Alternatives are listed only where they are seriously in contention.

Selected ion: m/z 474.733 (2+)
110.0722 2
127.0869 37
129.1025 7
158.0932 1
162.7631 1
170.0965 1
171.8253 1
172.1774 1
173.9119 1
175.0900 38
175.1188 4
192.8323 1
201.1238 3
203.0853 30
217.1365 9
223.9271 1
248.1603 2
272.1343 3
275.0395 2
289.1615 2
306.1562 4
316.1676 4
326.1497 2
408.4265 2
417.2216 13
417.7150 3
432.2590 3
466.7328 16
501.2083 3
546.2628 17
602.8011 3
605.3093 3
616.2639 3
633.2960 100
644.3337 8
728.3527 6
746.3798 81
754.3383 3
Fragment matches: y1 = 175.1188 | y2 = 289.1615 | y3 = 417.2216 | y4 = 546.2628 | y5 = 633.2960 | y6 = 746.3798 | b2 = 203.0853 | b3 = 316.1676 | y1-NH3 = 158.0932 | y2-NH3 = 272.1343 | y5-NH3 = 616.2639 | a2 = 175.0900 | internal LS = 201.1238
Top candidate: AMLSEQNR (near certain)
Mods: none
Source protein: G1/S-specific cyclin-E1 (CCNE1, P24864)
Position in protein: 378-385
Species: Homo sapiens
Neutral mass: 947.451 Da

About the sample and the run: Material from Homo sapiens was analysed. The digest was prepared with trypsin. The spectra were recorded with HCD fragmentation.